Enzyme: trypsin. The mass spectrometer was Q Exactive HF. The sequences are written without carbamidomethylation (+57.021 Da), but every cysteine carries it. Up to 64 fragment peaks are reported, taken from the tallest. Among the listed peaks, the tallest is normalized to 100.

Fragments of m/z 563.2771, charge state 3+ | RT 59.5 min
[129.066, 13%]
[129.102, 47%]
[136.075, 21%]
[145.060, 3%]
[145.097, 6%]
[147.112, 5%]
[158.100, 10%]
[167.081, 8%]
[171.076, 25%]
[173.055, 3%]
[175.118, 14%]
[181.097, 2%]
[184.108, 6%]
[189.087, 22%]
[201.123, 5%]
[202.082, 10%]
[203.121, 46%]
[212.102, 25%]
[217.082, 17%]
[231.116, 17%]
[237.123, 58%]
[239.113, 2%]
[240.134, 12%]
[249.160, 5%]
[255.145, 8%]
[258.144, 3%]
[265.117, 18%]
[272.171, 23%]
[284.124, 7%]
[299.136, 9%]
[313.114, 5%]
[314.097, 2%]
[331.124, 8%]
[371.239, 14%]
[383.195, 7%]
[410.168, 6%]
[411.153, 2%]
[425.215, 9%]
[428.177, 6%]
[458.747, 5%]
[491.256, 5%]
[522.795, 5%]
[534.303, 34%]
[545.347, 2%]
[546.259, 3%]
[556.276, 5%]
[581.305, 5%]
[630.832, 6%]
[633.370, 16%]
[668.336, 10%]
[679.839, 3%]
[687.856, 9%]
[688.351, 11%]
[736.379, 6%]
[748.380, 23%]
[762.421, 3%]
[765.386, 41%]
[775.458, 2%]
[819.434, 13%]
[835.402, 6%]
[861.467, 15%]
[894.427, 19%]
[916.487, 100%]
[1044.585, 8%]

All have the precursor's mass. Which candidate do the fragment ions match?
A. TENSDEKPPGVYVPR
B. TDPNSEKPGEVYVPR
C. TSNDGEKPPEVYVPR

B

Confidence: 0.90
Peak assignments: 136.075 [imm Y], 175.118 [y1+], 189.087 [a2+], 217.082 [b2+], 255.145 [y2-NH3+], 272.171 [y2+], 284.124 [int PGE], 299.136 [int PNS], 313.114 [int NSE-H2O], 331.124 [int NSE], 371.239 [y3+], 383.195 [int PGEV], 410.168 [b4-H2O+], 411.153 [b4-NH3+], 428.177 [b4+], 458.747 [y8++], 491.256 [y13+++], 522.795 [y9++], 534.303 [y4+], 546.259 [int PGEVY], 556.276 [int PNSEK], 630.832 [y11++], 633.370 [y5+], 687.856 [y12++], 736.379 [y13++], 762.421 [y6+], 819.434 [y7+], 916.487 [y8+], 1044.585 [y9+]